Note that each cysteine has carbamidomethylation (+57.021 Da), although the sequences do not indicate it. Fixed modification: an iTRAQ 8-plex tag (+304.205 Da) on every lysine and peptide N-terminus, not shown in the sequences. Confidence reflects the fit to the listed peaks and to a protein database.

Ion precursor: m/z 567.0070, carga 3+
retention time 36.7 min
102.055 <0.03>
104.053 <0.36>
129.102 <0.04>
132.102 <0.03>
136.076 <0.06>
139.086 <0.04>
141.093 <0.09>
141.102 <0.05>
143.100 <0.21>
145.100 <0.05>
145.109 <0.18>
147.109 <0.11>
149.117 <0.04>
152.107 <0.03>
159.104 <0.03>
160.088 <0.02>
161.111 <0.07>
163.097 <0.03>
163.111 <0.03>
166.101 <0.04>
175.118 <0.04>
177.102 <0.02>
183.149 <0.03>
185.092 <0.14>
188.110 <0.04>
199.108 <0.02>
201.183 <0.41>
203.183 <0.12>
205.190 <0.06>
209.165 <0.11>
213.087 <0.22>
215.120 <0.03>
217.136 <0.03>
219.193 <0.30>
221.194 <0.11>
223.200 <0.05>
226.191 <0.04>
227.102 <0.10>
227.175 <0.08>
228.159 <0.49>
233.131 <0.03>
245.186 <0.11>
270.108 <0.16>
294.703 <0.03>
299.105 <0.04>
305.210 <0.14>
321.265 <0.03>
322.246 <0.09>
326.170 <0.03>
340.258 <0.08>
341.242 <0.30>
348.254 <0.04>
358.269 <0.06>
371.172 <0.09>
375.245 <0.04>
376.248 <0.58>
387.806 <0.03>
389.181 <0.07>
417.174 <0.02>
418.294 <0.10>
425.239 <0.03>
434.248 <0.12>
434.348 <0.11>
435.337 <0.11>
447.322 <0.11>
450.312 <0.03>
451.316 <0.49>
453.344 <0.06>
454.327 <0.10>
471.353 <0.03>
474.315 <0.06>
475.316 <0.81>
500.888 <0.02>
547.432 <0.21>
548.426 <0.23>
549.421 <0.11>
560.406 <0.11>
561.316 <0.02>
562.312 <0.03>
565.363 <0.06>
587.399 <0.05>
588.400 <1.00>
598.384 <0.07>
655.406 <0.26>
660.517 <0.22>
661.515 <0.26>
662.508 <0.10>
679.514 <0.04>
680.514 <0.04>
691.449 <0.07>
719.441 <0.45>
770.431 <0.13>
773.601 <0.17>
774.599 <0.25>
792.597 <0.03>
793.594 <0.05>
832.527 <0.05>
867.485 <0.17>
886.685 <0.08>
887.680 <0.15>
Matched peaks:
mz,ion
588.400,b3
475.316,b2
376.248,b1
451.316,y1
719.441,b4
104.053,imm. M
655.406,y3
867.485,y5
270.108,internal PDG
305.210,cleaved tag
770.431,y4
434.248,y5²⁺
447.322,a2
560.406,a3
598.384,y2
691.449,a4
832.527,b5
348.254,a1
425.239,y5-H2O²⁺
326.170,internal LPD
417.174,internal PDGF
ID: AVLMLPDGFK
Probability: 99%
PTMs: only the fixed ones
Molecular formula: C65[13C]14H131N17[15N]2O19S
Monoisotopic mass: 1698.0000 Da
Intensity explained: 41%
Cleavage: one end was not made by the enzyme

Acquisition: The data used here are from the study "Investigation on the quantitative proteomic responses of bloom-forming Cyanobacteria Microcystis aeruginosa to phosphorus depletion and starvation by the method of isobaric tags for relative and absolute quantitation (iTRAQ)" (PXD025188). The sample originates from Microcystis aeruginosa. The study asks how phosphorus limitation changes the proteome of the bloom-forming cyanobacterium Microcystis aeruginosa FACHB-905 and its microcystin production. Cultures were grown for 7 days at 5.4, 0.054 or 0 mg/L phosphorus, and biological replicates were combined in one 8-plex iTRAQ experiment. The runs are the 15 SCX fractions of that single labelled mixture. Recorded for this sample: strain: FACHB-905; material: cells; medium: BG-11 with varied phosphorus; time: 7 days; mixed conditions: phosphorus 5.4 mg/L (2 replicates), 0.054 mg/L (3 replicates), 0 mg/L (3 replicates); fraction: SCX fraction 5. Protease for the digest: trypsin. Note that the data were acquired on Q Exactive HF with HCD fragmentation.